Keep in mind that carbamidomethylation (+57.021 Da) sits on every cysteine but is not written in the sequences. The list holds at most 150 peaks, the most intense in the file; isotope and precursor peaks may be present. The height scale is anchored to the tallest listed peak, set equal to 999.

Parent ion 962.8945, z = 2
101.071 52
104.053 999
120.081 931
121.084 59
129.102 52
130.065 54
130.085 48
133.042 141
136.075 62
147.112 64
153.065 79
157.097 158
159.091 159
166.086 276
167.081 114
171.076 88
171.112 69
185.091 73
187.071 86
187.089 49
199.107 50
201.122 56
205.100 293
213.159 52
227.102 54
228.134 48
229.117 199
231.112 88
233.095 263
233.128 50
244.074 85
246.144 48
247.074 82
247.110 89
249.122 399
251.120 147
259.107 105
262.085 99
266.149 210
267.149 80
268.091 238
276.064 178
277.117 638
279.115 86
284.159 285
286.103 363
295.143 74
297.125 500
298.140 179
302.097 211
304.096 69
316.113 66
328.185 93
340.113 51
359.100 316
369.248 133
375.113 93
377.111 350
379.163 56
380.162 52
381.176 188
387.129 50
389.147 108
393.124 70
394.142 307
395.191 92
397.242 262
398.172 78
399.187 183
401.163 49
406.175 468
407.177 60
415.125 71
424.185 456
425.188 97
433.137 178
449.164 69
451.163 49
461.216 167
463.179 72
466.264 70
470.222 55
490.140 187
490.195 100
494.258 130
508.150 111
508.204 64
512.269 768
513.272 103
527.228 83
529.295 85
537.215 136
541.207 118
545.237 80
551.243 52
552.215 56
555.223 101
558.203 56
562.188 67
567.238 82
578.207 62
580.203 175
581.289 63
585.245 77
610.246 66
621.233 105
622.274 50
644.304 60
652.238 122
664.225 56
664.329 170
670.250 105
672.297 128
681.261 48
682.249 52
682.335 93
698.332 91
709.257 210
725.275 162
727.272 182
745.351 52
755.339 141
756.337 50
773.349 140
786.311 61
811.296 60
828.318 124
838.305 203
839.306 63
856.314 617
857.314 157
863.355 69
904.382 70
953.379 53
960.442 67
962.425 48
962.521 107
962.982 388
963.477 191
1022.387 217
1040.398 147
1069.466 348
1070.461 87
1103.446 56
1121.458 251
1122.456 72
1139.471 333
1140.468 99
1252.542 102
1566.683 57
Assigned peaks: y1 +F (166.086) | y2 +M (297.125) | y3 +T (398.172) | y4 +C (558.203) | y6 +ID (786.311) | y9 +PSV (1069.466) | b2 +EF (277.117) | b3 +F (424.185) | b4 +M (555.223) | b5 +D (670.250) | b6 +G (727.272) | b7 +E (856.314) | b9 +PS (1040.398) | b10 +V (1139.471) | b11 +I (1252.542) | y2-H2O (279.115) | y3-H2O (380.162) | b2-H2O (259.107) | b3-H2O (406.175) | b4-H2O (537.215) | b5-H2O (652.238) | b6-H2O (709.257) | b7-H2O (838.305) | b9-H2O (1022.387) | b10-H2O (1121.458) | a2 (249.122) | a4 (527.228) | a7 (828.318) | PS-CO internal (157.097) | PS-H2O internal (167.081) | PS internal (185.091) | GE internal (187.071) | EP-CO internal (199.107) | ID-CO internal (201.122) | TM-CO internal (205.100) | VI internal (213.159) | EP internal (227.102) | ID internal (229.117) | TM internal (233.095) | CT-H2O internal (244.074) | MD internal (247.074) | CT internal (262.085) | PSV-H2O internal (266.149) | FF-CO internal (267.149) | DC internal (276.064) | PSV internal (284.159) | FF internal (295.143) | DGE internal (302.097) | MDG internal (304.096) | VID internal (328.185) | DCT-H2O internal (359.100) | CTM-H2O internal (375.113) | DCT internal (377.111) | IDC internal (389.147) | CTM internal (393.124) | FMD internal (394.142) | PSVI internal (397.242) | MDGE internal (433.137) | FMDG internal (451.163) | IDCT internal (490.195) | DCTM internal (508.150) | PSVID internal (512.269) | FFMD internal (541.207) | PSVIDC internal (672.297) | imm M (104.053) | imm F (120.081) | imm C(cam) (133.042) | imm F iso1 (121.084) | b3-H2O iso1 (407.177) | b3 iso1 (425.188) | PSVID internal iso1 (513.272) | b7-H2O iso1 (839.306) | b7 iso1 (857.314) | y9 iso1 (1070.461) | b10-H2O iso1 (1122.456) | b10 iso1 (1140.468)
Peptide: EFFMDGEPSVIDCTMF
How sure: 0.99
Modifications: only the fixed ones; Calculated mass: 1923.7729 Da; Precursor mass error: +0.8 ppm; Intensity explained: 68%; Cleavages seen: 13 of 15; Protein match: Failed axon connections homolog (LOC116292858, A0A6P8HM51); Position in protein: 239-254; Termini: one end was not made by the enzyme; Order taken from the database: E1-F2, P8-S9

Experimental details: The sample analysed here came from Actinia fragacea. Sample details: material: nematocysts; extract: SDT buffer protein extract, trypsin digest. Digested with trypsin. Measured on Q Exactive HF.